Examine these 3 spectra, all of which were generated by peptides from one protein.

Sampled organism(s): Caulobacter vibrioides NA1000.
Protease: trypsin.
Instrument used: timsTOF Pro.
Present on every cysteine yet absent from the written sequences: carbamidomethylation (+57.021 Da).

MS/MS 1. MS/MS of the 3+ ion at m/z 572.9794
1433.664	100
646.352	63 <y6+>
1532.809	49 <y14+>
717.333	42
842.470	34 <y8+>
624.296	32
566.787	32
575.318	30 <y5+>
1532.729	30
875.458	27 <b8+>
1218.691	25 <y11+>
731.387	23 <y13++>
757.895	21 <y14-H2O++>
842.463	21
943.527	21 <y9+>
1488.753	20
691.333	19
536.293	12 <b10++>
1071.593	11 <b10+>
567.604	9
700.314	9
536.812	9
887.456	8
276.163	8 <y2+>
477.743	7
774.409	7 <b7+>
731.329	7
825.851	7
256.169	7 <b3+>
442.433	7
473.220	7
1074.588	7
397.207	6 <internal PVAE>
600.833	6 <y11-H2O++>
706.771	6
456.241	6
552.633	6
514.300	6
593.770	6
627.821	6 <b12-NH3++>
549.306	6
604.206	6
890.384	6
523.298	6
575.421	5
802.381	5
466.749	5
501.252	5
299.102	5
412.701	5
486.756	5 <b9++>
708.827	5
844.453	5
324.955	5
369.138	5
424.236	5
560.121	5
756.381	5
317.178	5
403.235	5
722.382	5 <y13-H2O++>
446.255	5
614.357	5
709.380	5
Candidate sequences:
- ALADQFKTPVAEVATR (prob. 99%)

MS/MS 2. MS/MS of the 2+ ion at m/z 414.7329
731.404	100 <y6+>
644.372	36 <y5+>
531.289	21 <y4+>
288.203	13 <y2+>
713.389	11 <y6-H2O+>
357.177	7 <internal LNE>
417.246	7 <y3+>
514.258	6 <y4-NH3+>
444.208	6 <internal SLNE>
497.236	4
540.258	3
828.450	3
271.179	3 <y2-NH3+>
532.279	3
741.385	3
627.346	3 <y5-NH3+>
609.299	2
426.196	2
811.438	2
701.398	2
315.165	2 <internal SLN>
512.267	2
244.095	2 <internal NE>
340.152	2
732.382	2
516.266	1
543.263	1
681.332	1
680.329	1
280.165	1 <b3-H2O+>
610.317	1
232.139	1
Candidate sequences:
- PSLNEIR (prob. 99%)

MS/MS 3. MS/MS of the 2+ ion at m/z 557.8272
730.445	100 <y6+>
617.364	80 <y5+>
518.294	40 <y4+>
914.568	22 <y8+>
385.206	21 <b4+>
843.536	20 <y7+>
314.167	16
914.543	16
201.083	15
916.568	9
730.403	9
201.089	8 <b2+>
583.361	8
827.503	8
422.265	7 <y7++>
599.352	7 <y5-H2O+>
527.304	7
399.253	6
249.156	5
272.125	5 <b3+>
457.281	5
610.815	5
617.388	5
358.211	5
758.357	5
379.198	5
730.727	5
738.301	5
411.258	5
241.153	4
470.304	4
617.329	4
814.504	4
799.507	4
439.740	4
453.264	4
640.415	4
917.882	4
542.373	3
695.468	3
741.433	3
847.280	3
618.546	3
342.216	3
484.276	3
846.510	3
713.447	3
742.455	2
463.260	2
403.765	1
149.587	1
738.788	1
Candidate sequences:
- AEALIVETLR (prob. 99%)

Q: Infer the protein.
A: Alanine--tRNA ligase (alaS, Q9A5C1).

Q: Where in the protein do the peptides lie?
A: PSLNEIR (2-8), AEALIVETLR (344-353), ALADQFKTPVAEVATR (723-738).

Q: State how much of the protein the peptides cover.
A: Covered: 33 of 880 residues = 4%.